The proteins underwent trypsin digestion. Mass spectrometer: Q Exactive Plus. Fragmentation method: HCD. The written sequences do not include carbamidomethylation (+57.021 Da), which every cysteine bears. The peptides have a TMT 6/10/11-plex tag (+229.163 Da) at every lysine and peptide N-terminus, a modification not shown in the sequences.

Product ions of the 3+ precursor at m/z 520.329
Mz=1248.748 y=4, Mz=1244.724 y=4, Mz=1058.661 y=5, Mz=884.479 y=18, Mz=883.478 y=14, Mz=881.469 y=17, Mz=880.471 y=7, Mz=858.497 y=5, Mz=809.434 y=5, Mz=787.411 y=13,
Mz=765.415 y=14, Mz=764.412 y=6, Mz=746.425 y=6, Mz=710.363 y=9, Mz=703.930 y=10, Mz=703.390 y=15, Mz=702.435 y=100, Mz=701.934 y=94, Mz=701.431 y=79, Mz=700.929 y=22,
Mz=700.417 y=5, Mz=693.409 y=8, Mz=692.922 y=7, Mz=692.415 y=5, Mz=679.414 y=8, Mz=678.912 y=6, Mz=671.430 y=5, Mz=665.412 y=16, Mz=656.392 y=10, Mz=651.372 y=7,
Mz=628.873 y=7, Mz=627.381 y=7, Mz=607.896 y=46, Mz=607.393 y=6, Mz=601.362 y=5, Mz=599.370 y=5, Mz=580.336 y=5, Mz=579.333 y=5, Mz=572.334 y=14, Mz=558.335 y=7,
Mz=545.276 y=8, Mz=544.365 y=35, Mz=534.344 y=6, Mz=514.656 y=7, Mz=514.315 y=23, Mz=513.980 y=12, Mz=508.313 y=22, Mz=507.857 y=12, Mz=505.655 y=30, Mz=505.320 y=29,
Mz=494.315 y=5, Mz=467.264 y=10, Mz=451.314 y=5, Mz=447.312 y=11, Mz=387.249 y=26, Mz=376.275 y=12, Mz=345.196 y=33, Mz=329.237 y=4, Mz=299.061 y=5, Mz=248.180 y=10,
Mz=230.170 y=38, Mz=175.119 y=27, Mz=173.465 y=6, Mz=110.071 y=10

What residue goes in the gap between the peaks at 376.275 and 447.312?
The gap is 71.037, which matches alanine (A), residue mass 71.037.

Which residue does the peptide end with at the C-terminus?
Lysine, symbol K.

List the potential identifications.
N(+0.98)AELKPAK
P(correct): 0.99

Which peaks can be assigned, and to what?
[(607.896, "y7^2"), (230.170, "cleaved tag"), (544.365, "y3"), (345.196, "b1"), (508.313, "b5^2"), (376.275, "y1"), (507.857, "y5^2"), (447.312, "y2"), (545.276, "b3"), (514.656, "precursor-NH3^3"), (451.314, "y4^2")]

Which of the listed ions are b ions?
b1, b3 and b5.